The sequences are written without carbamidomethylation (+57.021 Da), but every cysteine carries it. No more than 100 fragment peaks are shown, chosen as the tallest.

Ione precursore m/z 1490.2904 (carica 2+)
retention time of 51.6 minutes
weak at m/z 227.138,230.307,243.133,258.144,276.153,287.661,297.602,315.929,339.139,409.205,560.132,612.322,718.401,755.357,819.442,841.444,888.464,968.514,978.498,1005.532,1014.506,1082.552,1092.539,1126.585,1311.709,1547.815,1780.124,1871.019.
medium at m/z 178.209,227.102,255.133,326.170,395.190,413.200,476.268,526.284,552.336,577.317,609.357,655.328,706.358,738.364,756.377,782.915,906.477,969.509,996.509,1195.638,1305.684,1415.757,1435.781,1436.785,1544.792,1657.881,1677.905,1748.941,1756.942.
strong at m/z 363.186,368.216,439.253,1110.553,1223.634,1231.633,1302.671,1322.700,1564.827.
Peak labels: PE internal 227.10, a2 227.14, LE internal 243.13, b2 255.13, y2-18 258.14, y2 276.15, PEV internal 326.17, SHN internal 339.14, y3 363.19, b3 368.22, PEVS internal 413.20, b4 439.25, y4 476.27, PEVSL internal 526.28, b5 552.34, y5 577.32, b6 609.36, PEVSLE internal 655.33, y6 706.36, b13^2 718.40, b14^2 782.92, y7 819.44, b8-18 841.44, y8-18 888.46, y8 906.48, a9 968.51, b9-18 978.50, b9 996.51, y9 1005.53, a10 1082.55, b10-18 1092.54, b10 1110.55, a11 1195.64, b11 1223.63, y11 1231.63, y12 1302.67, b12-17 1305.68, b12 1322.70, y13 1415.76, b13 1435.78, b13 isotope 1436.79, y14 1544.79, b14-17 1547.82, b14 1564.83, y15 1657.88, b15 1677.91, b16 1748.94, y16 1756.94
Assignment: (+26.02)-LDLALGYSHNIVLEIAPEVSLETISEK
Certainty: 85%
Also possible: other (confidence 15%)
Mods: an acetaldehyde adduct on the N-terminus | Mass error: -6.4 ppm | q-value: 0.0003 | Source protein: Large ribosomal subunit protein uL6 (rplF, A5FN06) | Residues: 102-128 | Protein's organism: Flavobacterium johnsoniae | Measured neutral mass: 2978.566 Da | Stretches of unproven order: L1-D2, Y7-H9, P17-E18, E26-K27

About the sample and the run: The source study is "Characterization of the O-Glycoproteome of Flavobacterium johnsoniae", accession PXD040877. The sample was obtained from Flavobacterium johnsoniae UW101. Sample details: strain: UW101; material: soluble fraction; extract: SDS-PAGE gel bands, trypsin digest. The digestion used trypsin. Instrument | Orbitrap Fusion Lumos.